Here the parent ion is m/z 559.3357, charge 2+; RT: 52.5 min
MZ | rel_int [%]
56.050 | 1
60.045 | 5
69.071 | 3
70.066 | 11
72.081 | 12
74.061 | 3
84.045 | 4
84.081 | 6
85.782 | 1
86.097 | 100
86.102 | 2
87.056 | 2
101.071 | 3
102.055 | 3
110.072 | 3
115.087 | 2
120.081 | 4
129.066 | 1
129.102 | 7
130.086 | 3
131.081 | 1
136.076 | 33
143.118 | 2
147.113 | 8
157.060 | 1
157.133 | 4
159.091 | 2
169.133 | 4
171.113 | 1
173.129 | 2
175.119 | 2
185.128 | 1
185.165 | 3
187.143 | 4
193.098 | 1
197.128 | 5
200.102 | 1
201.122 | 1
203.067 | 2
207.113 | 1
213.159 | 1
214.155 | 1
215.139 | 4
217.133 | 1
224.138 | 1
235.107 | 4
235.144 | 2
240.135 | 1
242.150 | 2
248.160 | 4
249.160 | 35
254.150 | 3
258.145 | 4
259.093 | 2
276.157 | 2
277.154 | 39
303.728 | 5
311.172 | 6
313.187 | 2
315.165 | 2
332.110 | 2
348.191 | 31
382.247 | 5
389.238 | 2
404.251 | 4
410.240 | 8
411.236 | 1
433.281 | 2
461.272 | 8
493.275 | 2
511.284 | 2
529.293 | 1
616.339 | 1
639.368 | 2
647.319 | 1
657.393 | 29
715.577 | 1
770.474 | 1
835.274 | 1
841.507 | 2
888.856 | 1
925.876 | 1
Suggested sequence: IYAIPVGGVTK
Assignment confidence: 99%
Runners-up: none
Mods: none | Formula: C53H88N12O14 | Backbone bonds with an ion: 7 of 10 | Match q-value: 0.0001 | Residues whose order the peaks leave open: I1-Y2, P5-V6, G8-V9
Peak identities: immonium L/I = 86.097, b2 = 277.154, a2 = 249.160, immonium Y = 136.076, b3 = 348.191, b6 = 657.393, immonium V = 72.081, immonium P = 70.066, y1 = 147.113, b4 = 461.272, internal PVGGV = 410.240, y1-H2O = 129.102, internal PVGG = 311.172, immonium K-NH3 = 84.081, internal PV = 197.128, internal AI-CO = 157.133, internal PV-CO = 169.133, y4 = 404.251, internal YA = 235.107, internal GVT = 258.145, y2 = 248.160, y1-NH3 = 130.086, immonium T = 74.061, internal PVG = 254.150, internal VT-CO = 173.129, a4 = 433.281, y9 = 841.507, internal GGVT = 315.165, internal PVGGVT = 511.284, internal VGGV = 313.187, internal AI = 185.128, internal YA-CO = 207.113, y8 = 770.474, internal VT = 201.122, internal GVT-H2O = 240.135

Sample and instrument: The sample originates from Fructobacillus tropaeoli. Sample details: strain: CRL 2034; material: cell-free extract; medium: MRSf; time: 24 h growth; extract: size-exclusion chromatography selenium peak fraction, trypsin digest. The proteins were cleaved with trypsin. Measured on Q Exactive HF (HCD).